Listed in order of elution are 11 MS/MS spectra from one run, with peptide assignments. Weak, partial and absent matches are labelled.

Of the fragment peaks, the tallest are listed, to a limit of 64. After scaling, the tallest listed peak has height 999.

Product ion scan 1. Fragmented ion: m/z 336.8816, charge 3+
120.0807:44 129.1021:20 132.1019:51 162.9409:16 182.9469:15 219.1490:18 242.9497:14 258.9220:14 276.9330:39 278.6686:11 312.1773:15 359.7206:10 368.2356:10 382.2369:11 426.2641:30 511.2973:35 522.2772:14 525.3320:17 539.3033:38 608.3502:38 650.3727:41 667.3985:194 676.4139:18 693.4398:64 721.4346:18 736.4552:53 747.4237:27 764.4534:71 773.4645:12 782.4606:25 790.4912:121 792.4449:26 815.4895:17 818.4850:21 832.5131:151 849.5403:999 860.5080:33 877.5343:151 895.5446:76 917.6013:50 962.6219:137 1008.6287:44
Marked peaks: {"132.1019": "y1", "511.2973": "int(PREK)", "522.2772": "b4-17", "539.3033": "b4", "608.3502": "int(PREKP)", "650.3727": "b5-17", "667.3985": "b5", "721.4346": "int(PREKPL)", "736.4552": "a6", "747.4237": "b6-17", "764.4534": "b6", "849.5403": "a7", "860.5080": "b7-17", "877.5343": "b7", "1008.6287": "precursor"}
Peptide call: RPREKPLI
Certainty: 90%

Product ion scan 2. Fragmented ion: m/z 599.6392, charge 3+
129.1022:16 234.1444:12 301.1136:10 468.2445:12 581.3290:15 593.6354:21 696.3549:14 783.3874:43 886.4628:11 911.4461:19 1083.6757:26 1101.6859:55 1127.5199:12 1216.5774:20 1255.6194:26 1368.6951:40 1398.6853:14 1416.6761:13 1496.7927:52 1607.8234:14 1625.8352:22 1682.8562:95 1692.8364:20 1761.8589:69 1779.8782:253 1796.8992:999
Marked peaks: {"129.1022": "y1-18", "234.1444": "y2", "593.6354": "precursor-18(3+)", "783.3874": "b7", "886.4628": "y7", "911.4461": "b9", "1796.8992": "precursor"}
Peptide call: [Gln->pyro-Glu]-QQTLLDTAGEKFFTSK
Certainty: 60%

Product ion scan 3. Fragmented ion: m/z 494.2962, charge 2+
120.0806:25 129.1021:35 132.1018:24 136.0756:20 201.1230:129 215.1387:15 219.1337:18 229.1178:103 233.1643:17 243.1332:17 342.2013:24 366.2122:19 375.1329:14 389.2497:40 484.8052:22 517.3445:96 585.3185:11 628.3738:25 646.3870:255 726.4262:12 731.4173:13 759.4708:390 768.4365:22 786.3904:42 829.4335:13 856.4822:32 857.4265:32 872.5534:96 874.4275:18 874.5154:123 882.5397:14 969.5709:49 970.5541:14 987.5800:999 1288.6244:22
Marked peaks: {"132.1018": "y1", "201.1230": "a2", "215.1387": "int(LE-28)", "229.1178": "b2", "243.1332": "int(LE)", "342.2013": "b3", "389.2497": "y3", "517.3445": "y4", "628.3738": "y5-18", "646.3870": "y5", "759.4708": "y6", "856.4822": "b7", "872.5534": "y7", "987.5800": "precursor"}
Peptide call: DLLEKTRL
Certainty: 98%

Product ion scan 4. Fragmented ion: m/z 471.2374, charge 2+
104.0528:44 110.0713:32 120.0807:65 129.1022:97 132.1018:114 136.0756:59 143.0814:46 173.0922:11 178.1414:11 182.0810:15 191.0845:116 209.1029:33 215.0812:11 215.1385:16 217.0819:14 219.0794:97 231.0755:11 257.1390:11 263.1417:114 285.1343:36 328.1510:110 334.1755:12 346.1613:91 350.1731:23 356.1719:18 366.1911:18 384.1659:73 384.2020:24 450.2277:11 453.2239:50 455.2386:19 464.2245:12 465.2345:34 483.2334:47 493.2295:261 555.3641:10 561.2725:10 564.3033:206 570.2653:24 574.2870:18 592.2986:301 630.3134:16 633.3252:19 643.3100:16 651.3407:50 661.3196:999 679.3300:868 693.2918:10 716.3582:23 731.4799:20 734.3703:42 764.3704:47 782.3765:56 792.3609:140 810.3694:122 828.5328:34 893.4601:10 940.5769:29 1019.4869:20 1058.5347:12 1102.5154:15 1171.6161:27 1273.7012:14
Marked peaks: {"104.0528": "immonium M", "110.0713": "immonium H", "120.0807": "immonium F", "132.1018": "y1", "191.0845": "int(SM-28)", "209.1029": "b2", "219.0794": "int(SM)", "257.1390": "int(HF-28)", "263.1417": "y2", "285.1343": "int(HF)", "328.1510": "b3-18", "334.1755": "int(FVS)", "346.1613": "b3", "350.1731": "y3", "356.1719": "int(AHF)", "384.2020": "int(HFV)", "455.2386": "int(AHFV)", "465.2345": "a4", "493.2295": "b4", "564.3033": "a5", "574.2870": "b5-18", "592.2986": "b5", "661.3196": "b6-18", "679.3300": "b6", "782.3765": "a7", "792.3609": "b7-18", "810.3694": "b7"}
Peptide call: HAHFVSML
Certainty: 95%

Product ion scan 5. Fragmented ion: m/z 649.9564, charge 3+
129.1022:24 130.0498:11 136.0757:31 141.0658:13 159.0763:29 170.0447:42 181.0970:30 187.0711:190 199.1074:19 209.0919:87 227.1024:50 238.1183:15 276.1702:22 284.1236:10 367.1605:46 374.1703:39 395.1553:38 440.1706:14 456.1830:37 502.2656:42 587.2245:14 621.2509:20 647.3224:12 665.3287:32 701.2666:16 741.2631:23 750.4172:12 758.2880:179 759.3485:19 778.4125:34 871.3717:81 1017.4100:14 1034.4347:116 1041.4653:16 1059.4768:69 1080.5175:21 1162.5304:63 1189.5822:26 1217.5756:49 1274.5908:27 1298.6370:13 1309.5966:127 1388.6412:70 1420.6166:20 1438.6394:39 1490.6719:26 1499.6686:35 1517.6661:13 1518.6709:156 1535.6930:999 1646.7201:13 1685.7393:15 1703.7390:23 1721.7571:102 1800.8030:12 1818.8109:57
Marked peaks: no assignments
Peptide call: no peptide assigned

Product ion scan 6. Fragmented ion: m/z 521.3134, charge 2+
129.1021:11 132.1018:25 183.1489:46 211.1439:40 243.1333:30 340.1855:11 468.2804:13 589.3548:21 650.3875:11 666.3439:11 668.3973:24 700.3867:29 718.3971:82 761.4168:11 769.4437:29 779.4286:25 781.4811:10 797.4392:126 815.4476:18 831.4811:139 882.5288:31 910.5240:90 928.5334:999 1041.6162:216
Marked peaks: {"132.1018": "y1", "183.1489": "a2", "211.1439": "b2", "243.1333": "int(EI)", "468.2804": "int(PIKE)", "650.3875": "b6-18", "668.3973": "b6", "700.3867": "y6-18", "718.3971": "y6", "769.4437": "a7", "779.4286": "b7-18", "797.4392": "b7", "831.4811": "y7", "882.5288": "a8", "910.5240": "b8", "928.5334": "y8", "1041.6162": "precursor"}
Peptide call: LPIKESEII
Certainty: 98%

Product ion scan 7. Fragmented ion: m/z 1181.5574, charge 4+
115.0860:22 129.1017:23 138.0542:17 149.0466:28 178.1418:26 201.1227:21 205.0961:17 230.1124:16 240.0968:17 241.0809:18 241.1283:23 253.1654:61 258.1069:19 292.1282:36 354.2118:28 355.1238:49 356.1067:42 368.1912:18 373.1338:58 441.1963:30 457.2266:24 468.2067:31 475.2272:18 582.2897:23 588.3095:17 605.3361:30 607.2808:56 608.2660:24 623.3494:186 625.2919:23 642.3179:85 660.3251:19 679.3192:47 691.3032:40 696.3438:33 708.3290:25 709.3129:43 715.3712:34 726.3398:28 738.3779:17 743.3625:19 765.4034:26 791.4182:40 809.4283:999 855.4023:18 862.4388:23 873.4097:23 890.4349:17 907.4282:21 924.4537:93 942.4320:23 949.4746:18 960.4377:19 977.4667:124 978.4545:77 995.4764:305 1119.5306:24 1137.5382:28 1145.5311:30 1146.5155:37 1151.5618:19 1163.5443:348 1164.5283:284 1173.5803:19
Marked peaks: no assignments
Peptide call: none found

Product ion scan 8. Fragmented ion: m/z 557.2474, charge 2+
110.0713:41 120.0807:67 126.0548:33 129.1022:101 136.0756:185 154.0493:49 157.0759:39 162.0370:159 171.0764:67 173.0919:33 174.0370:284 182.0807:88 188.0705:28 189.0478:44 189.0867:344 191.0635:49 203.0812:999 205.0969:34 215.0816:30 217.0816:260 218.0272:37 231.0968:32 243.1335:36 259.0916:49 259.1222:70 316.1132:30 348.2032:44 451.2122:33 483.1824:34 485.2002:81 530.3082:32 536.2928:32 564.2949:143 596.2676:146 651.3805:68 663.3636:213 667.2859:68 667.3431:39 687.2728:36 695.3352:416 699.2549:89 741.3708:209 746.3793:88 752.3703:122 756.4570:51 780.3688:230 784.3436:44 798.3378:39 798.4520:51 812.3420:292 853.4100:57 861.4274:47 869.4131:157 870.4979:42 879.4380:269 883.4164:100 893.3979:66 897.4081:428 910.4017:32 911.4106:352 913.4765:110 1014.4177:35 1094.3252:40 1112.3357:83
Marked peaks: no assignments
Peptide call: unidentified

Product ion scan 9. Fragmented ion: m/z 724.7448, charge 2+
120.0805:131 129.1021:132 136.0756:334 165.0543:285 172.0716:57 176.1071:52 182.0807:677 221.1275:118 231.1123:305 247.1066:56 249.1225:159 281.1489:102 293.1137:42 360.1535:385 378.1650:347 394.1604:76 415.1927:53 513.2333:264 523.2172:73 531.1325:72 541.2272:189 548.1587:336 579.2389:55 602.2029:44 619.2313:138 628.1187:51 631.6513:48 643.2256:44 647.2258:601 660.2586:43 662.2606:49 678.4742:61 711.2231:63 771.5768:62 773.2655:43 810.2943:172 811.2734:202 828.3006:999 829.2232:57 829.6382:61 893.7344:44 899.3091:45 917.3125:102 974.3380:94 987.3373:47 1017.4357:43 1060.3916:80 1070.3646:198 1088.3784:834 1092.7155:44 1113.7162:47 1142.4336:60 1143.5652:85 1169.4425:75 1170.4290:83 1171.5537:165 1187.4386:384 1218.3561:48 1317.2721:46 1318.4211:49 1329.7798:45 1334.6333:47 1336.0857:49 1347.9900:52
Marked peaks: no assignments
Peptide call: not identified

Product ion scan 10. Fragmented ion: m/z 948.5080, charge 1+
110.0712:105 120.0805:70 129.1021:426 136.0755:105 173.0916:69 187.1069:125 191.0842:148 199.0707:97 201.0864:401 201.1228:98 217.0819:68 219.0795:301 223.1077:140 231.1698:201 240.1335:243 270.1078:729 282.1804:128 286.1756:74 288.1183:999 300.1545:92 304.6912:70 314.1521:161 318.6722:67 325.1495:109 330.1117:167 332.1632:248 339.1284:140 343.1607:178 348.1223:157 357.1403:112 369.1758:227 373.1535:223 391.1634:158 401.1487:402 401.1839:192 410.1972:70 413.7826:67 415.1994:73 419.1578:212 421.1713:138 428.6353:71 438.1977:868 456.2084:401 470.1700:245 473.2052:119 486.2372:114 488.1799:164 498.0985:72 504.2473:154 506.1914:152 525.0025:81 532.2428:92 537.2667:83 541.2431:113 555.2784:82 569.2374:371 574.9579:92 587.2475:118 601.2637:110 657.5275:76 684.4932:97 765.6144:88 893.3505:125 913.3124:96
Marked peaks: {"173.0916": "a2", "201.0864": "b2", "231.1698": "y2", "286.1756": "int(SVV)", "288.1183": "b3", "314.1521": "int(SMI-18)", "330.1117": "int(ESM-18)", "332.1632": "int(SMI)", "348.1223": "int(ESM)", "391.1634": "a4", "401.1487": "b4-18", "419.1578": "b4", "504.2473": "a5", "532.2428": "b5", "601.2637": "b6-18"}
Peptide call: AESMISVVL
Certainty: 55%
Could also be: SAEMSLVLV - 35%

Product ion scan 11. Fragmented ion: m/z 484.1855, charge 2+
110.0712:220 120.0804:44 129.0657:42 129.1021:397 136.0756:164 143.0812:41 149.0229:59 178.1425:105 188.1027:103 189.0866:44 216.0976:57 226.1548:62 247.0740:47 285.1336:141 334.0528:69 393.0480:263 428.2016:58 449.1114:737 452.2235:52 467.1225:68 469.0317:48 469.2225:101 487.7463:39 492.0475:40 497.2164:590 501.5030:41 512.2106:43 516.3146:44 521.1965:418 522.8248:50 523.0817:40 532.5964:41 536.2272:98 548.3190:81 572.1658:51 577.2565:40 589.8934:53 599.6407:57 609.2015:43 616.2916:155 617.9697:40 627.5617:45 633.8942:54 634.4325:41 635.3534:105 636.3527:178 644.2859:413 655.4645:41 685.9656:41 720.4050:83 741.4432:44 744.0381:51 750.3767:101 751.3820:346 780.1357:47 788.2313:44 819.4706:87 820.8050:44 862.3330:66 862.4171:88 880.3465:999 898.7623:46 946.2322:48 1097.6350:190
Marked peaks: no assignments
Peptide call: no confident match

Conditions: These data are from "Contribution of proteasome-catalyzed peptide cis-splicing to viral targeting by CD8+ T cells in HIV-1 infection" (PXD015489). The sample was obtained from Homo sapiens. Sample details: strain: C8166; material: T cell line cells; treatment: uninfected; extract: HLA class I-bound peptides (W6/32 immunoprecipitation). There was no protease digestion in this experiment. Mass spectrometer used: Orbitrap Fusion Lumos.